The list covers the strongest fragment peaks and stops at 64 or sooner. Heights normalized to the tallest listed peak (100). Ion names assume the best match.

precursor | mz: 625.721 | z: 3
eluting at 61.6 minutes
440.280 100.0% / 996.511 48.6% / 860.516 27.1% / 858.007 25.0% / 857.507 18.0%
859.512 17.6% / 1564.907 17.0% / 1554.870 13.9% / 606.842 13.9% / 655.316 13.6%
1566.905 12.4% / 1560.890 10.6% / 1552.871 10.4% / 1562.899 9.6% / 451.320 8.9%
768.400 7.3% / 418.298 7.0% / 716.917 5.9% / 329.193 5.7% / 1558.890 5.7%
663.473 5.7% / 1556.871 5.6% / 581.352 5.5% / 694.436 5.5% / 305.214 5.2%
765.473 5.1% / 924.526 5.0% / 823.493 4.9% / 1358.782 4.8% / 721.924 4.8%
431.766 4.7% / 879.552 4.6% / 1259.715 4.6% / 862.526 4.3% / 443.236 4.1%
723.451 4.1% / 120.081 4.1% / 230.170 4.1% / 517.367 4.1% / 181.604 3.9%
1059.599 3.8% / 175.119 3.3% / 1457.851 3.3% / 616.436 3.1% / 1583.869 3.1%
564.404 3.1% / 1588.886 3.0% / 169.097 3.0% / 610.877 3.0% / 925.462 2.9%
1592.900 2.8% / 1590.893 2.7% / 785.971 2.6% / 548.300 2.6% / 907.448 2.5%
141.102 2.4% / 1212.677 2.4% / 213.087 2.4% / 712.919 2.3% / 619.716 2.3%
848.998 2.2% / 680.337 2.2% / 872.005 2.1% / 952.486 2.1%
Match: no reliable match

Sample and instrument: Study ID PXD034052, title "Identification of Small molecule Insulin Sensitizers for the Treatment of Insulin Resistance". The sample derives from Mus musculus. The study develops a luminescence-based high-throughput assay for GLUT4 translocation and identifies a small-molecule insulin sensitizer that acts through Unc119 proteins, independently of PPAR. Proteomics samples were TMTpro 16-plex labelled, pooled and fractionated, so each run holds a mix of conditions. The sample was digested using trypsin. The measurements used Orbitrap Eclipse as the mass spectrometer and HCD for fragmentation.